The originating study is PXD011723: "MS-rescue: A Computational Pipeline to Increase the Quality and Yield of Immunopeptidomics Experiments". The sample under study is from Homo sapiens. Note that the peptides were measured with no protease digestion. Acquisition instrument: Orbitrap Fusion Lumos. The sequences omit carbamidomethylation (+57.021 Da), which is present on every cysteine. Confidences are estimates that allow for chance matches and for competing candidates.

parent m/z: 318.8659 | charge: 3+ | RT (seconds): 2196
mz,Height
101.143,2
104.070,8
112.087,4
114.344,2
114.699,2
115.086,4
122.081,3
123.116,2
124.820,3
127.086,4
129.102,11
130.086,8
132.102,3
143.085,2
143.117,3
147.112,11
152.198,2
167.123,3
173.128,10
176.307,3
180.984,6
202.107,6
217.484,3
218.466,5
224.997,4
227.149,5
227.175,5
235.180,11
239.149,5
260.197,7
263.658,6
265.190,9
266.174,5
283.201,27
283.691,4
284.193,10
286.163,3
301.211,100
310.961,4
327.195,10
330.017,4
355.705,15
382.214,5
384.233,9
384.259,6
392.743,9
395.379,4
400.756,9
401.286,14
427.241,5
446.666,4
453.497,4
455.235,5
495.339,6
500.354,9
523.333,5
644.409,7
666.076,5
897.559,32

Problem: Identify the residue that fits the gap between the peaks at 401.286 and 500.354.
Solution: The spacing of 99.068 matches valine (V), whose residue mass is 99.068.

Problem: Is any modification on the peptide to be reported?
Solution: Modifications to report: none.

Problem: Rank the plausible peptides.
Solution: GPRGSVRLL
Probability: 99%

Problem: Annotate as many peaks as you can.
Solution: imm R-17 at 112.087; a2 at 127.086; y1 at 132.102; y2-18 at 227.175; b7(2+) at 355.705; y3-17 at 384.259; y7(2+) at 400.756; y3 at 401.286; a5 at 427.241; b5 at 455.235; y4 at 500.354; y6 at 644.409; y8 at 897.559

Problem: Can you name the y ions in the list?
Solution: y1, y3, y4, y6, y7 and y8.

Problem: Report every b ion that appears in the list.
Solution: b5 and b7.

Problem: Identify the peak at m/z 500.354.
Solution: The ion at m/z 500.354 is y4, corresponding to the last 4 residues (VRLL), charge 1+.